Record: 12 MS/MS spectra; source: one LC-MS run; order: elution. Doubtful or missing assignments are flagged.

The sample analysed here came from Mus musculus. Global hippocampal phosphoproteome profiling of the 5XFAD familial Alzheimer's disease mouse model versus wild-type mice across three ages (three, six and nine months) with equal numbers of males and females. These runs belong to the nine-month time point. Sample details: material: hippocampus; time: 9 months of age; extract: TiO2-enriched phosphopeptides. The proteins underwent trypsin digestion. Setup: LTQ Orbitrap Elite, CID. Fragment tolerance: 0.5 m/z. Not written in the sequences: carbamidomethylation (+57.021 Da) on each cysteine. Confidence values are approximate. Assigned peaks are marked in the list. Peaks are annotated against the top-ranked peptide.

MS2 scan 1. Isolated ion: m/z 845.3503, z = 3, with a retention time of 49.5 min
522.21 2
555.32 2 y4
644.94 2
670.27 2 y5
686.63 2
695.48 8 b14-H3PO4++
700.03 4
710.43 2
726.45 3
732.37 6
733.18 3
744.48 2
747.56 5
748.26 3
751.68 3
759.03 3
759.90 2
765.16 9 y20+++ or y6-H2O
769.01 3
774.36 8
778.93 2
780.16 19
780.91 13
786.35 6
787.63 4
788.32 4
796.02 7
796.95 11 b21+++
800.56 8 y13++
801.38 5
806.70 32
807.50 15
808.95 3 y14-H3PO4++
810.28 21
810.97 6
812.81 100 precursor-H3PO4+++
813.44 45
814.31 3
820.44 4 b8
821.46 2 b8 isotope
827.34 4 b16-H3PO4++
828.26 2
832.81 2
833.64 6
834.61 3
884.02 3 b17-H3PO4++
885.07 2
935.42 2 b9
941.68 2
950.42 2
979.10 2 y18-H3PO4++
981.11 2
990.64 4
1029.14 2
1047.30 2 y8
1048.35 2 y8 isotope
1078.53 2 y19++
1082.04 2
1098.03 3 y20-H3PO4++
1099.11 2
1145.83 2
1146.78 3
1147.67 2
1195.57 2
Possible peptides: {"LQHTGPADDGATRS[Phospho]PS[Phospho]IDS[Phospho]IQK": 0.75, "LQHTGPADDGAT[Phospho]RSPS[Phospho]IDS[Phospho]IQK": 0.10, "LQHTGPADDGAT[Phospho]RS[Phospho]PSIDS[Phospho]IQK": 0.10}
The doubt is over which residue is modified.
Protein: Plakophilin-4 (Pkp4, Q68FH0); Residues: 496-517

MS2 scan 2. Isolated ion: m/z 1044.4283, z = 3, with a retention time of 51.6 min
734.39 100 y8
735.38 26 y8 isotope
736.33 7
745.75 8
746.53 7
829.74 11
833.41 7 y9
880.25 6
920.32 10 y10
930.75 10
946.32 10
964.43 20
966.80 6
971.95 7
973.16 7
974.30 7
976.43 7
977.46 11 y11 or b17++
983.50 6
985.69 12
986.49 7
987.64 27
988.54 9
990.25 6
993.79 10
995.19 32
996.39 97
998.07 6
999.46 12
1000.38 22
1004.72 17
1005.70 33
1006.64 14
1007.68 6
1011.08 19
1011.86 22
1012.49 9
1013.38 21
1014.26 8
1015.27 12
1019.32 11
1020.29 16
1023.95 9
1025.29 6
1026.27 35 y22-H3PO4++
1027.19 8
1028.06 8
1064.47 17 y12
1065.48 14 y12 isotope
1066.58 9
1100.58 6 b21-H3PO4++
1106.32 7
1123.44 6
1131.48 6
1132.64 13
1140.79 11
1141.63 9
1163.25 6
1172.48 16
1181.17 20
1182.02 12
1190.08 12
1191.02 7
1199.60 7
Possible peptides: {"EDKS[Phospho]PSEESTTTTS[Phospho]PESISGSVPSSGSSGR as its M+1 isotope": 0.30, "EDKSPS[Phospho]EESTTTTS[Phospho]PESISGSVPSSGSSGR as its M+1 isotope": 0.05, "EDKS[Phospho]PSEES[Phospho]TTTTSPESISGSVPSSGSSGR as its M+1 isotope": 0.05, "anything else": 0.60}
The doubt is over which residue is modified.

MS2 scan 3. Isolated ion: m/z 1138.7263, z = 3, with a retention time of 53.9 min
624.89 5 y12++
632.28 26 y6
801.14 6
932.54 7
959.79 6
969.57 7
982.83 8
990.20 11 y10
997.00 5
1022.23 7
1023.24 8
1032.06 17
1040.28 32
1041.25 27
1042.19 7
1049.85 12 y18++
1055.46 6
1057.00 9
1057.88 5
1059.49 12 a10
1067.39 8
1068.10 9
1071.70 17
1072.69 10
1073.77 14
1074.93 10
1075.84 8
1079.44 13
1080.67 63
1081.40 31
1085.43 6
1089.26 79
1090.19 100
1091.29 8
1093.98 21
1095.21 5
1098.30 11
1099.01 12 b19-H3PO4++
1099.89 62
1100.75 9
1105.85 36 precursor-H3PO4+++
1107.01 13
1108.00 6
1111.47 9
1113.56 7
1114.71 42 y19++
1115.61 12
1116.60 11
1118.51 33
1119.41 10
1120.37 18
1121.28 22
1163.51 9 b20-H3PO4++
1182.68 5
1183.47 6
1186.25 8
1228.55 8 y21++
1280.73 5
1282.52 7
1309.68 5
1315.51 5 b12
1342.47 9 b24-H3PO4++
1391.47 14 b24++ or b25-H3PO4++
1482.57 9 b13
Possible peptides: {"AMDYSSSSEEVES[Phospho]S[Phospho]EEEEEEGDGEPSEGSR as its M+1 isotope": 0.35, "anything else": 0.65}

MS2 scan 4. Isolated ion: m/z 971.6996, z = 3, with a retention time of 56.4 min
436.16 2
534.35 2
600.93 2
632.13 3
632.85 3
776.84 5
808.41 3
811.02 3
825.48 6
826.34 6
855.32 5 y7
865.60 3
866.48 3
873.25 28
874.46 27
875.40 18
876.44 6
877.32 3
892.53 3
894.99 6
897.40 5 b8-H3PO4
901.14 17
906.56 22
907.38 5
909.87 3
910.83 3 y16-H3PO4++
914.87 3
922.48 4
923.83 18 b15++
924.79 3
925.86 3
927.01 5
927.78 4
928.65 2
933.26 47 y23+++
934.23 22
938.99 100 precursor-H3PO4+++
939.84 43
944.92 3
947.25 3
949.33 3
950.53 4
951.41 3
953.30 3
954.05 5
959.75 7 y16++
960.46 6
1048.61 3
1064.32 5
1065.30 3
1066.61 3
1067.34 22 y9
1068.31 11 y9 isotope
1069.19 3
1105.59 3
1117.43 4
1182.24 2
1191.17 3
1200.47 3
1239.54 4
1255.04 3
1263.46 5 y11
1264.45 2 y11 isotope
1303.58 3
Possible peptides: {"DENERAS[Phospho]LS[Phospho]PM[Oxidation]DEPVPDSES[Phospho]PVEK": 0.60, "DENERAS[Phospho]LS[Phospho]PM[Oxidation]DEPVPDS[Phospho]ESPVEK": 0.10, "anything else": 0.30}
The doubt is over which residue is modified.

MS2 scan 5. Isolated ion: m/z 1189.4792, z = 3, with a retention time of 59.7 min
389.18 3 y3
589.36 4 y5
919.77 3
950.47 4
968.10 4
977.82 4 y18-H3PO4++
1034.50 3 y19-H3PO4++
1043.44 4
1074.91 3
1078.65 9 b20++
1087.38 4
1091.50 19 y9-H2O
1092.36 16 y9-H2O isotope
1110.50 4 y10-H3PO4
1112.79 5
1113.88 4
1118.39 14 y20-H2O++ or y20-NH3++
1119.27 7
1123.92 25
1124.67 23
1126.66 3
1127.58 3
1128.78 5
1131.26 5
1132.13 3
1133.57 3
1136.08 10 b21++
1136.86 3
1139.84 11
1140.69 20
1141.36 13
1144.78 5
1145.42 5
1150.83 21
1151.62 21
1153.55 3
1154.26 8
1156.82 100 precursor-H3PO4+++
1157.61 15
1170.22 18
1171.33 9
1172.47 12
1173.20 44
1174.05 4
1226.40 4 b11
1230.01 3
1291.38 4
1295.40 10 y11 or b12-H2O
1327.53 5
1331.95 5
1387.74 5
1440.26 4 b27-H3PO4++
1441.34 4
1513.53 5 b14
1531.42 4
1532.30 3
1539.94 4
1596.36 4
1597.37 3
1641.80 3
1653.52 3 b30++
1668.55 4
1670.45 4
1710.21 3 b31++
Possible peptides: {"GQDNQDSSHQESSLQQEAGEDSVS[Phospho]S[Phospho]GETVELK as its M+1 isotope": 0.50, "GQDNQDSSHQESSLQQEAGEDS[Phospho]VSS[Phospho]GETVELK as its M+1 isotope": 0.15, "GQDNQDSSHQESSLQQEAGEDS[Phospho]VS[Phospho]SGETVELK as its M+1 isotope": 0.10, "anything else": 0.25}
The doubt is over which residue is modified.

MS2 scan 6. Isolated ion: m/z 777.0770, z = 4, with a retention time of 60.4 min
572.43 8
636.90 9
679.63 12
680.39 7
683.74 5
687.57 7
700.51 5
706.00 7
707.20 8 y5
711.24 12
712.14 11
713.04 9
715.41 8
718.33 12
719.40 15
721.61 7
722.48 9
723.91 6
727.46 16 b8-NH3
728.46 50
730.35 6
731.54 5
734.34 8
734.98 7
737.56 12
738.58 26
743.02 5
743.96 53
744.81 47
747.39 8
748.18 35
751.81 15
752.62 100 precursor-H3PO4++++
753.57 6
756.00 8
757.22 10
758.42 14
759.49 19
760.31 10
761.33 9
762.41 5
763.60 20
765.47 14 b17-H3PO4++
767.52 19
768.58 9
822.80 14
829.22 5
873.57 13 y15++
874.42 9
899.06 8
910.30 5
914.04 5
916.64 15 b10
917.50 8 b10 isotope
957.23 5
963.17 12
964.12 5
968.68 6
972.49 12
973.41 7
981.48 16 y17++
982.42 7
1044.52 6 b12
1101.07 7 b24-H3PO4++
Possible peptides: {"AEGATLSNATGAVESTS[Phospho]QAGDRGSVSS[Phospho]YDR as its M+1 isotope": 0.15, "AEGATLSNATGAVESTS[Phospho]QAGDRGSVS[Phospho]SYDR as its M+1 isotope": 0.15, "AEGATLSNATGAVESTSQAGDRGS[Phospho]VSS[Phospho]YDR as its M+1 isotope": 0.15, "AEGATLSNATGAVESTSQAGDRGS[Phospho]VS[Phospho]SYDR as its M+1 isotope": 0.10, "anything else": 0.45}
The doubt is over which residue is modified.

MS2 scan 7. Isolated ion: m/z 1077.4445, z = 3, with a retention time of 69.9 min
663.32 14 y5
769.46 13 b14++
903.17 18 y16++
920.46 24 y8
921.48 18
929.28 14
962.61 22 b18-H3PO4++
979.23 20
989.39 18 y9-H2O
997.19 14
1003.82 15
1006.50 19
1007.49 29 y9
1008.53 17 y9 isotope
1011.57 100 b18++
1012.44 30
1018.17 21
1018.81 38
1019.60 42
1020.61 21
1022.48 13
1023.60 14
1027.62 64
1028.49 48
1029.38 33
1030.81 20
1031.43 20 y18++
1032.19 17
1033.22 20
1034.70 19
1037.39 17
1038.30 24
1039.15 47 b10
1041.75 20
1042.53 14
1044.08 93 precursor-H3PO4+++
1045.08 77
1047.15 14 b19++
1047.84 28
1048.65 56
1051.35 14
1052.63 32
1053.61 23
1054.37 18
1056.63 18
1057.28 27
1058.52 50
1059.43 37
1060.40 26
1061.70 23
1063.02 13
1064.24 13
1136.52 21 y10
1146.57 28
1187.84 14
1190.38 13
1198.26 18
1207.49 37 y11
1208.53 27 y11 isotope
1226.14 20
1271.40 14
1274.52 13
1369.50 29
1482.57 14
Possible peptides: {"S[Phospho]APDGGDEETQEQLQDQIAESGSIEEEEK as its M+2 isotope": 0.75, "SAPDGGDEET[Phospho]QEQLQDQIAESGSIEEEEK as its M+2 isotope": 0.10, "anything else": 0.15}
The doubt is over which residue is modified.
Protein: WD repeat and FYVE domain-containing protein 3 (Wdfy3, Q6VNB8); Residues: 2474-2502

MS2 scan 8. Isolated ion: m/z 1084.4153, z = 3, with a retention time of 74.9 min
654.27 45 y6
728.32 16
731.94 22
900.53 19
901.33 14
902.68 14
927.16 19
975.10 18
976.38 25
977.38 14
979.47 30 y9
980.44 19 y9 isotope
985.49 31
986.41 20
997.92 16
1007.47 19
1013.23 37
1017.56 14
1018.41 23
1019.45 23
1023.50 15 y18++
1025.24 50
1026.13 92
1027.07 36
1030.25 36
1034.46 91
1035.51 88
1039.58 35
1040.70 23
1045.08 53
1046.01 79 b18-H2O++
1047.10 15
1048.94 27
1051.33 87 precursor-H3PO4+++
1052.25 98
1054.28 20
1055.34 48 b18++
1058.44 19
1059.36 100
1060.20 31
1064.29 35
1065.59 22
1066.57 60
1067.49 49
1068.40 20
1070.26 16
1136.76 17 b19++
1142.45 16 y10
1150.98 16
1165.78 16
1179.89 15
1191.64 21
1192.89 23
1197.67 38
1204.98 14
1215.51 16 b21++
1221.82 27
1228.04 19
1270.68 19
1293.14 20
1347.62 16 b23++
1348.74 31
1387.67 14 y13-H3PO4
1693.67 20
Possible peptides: {"S[Phospho]MESDPEDFSDETNTETLYGTS[Phospho]PPSTPR as its M+1 isotope": 0.40, "SMES[Phospho]DPEDFSDETNTETLYGTS[Phospho]PPSTPR as its M+1 isotope": 0.25, "S[Phospho]MESDPEDFSDETN[Deamidated]TETLYGTS[Phospho]PPSTPR": 0.10, "SMESDPEDFS[Phospho]DETNTETLYGTS[Phospho]PPSTPR as its M+1 isotope": 0.05, "anything else": 0.20}

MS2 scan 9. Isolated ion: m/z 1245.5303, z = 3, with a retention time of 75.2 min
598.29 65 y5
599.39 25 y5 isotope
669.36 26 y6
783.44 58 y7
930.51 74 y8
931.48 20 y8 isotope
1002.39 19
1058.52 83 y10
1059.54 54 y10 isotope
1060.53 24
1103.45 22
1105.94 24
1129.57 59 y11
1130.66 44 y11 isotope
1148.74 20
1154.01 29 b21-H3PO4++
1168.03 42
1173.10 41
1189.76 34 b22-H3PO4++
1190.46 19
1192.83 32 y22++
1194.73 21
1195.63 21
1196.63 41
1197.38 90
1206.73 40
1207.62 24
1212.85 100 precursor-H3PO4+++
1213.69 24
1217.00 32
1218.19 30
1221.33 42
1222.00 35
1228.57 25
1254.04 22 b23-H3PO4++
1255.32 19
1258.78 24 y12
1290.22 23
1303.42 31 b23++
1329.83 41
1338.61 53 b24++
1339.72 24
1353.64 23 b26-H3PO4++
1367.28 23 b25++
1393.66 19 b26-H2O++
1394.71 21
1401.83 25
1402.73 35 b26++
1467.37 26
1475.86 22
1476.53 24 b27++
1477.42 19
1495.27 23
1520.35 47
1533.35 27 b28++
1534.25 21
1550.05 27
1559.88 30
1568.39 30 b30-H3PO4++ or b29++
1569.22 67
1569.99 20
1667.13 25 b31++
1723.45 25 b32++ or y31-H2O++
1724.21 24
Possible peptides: {"GVNFAEEPM[Oxidation]RSDS[Phospho]EN[Deamidated]GEEEEAAEAGAFNAPVINR as its M+1 isotope": 0.70, "GVN[Deamidated]FAEEPM[Oxidation]RSDS[Phospho]ENGEEEEAAEAGAFNAPVINR as its M+1 isotope": 0.15}
Protein: cAMP-dependent protein kinase type II-beta regulatory subunit (Prkar2b, P31324); Residues: 73-106

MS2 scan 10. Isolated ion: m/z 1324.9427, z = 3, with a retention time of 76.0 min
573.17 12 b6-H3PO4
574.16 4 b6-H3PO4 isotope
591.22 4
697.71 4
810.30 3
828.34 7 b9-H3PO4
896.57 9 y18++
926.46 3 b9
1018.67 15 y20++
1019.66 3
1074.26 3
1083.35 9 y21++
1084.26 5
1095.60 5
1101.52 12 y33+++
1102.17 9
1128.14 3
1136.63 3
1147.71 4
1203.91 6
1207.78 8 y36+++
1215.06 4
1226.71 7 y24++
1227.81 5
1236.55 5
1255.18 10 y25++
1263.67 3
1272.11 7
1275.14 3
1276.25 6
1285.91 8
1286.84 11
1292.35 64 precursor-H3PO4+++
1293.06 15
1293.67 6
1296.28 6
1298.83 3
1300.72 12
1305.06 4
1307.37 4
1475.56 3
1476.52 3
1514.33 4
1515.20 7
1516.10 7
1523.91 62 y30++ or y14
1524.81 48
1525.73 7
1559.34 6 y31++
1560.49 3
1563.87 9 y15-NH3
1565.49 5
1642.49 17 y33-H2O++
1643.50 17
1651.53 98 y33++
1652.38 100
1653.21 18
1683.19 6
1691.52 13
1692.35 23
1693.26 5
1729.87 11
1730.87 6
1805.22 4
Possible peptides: {"S[Phospho]PSYGVPSAPPTLEGSAEEPFPGGGEGPRPGPSSEQLNR as its M+1 isotope": 0.40, "SPSYGVPSAPPT[Phospho]LEGSAEEPFPGGGEGPRPGPSSEQLNR as its M+1 isotope": 0.30, "SPSYGVPS[Phospho]APPTLEGSAEEPFPGGGEGPRPGPSSEQLNR as its M+1 isotope": 0.10, "anything else": 0.20}
The doubt is over which residue is modified.

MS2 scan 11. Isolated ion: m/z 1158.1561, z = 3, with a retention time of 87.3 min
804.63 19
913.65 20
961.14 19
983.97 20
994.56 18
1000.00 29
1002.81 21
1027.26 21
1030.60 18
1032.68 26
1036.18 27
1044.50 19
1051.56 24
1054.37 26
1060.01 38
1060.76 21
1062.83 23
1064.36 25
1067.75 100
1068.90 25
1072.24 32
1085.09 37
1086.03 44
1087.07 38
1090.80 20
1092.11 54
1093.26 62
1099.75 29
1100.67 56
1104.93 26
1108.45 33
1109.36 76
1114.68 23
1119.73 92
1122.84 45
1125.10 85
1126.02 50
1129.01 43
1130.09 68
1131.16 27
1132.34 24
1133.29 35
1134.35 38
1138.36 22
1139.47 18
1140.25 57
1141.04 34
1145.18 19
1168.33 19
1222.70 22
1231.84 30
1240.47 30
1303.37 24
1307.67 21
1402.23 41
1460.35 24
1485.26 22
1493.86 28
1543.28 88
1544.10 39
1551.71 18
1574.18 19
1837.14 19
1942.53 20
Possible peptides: unidentified

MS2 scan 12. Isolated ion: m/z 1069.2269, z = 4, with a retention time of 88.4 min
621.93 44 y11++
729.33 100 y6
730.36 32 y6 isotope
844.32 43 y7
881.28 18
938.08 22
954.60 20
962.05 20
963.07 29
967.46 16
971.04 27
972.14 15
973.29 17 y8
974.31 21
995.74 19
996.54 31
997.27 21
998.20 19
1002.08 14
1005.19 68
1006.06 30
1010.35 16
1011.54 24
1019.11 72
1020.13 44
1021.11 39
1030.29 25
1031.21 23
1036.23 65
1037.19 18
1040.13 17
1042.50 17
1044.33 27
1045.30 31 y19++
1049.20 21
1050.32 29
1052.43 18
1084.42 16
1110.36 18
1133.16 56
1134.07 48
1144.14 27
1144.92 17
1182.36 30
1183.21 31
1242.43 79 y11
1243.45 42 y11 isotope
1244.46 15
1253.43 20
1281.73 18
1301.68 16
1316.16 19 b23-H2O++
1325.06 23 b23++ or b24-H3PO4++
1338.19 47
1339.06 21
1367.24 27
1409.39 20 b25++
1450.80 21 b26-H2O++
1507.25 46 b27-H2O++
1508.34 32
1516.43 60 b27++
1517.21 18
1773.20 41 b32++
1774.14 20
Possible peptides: {"VVIPRDS[Phospho]DSGDALCDLYVEPEAS[Phospho]PATLPATEDPPCLSR as its M+1 isotope": 0.25, "VVIPRDSDS[Phospho]GDALCDLYVEPEAS[Phospho]PATLPATEDPPCLSR as its M+1 isotope": 0.25, "VVIPRDS[Phospho]DS[Phospho]GDALCDLYVEPEASPATLPATEDPPCLSR as its M+1 isotope": 0.25, "VVIPRDSDSGDALCDLY[Phospho]VEPEAS[Phospho]PATLPATEDPPCLSR as its M+1 isotope": 0.05, "anything else": 0.20}
The doubt is over which residue is modified.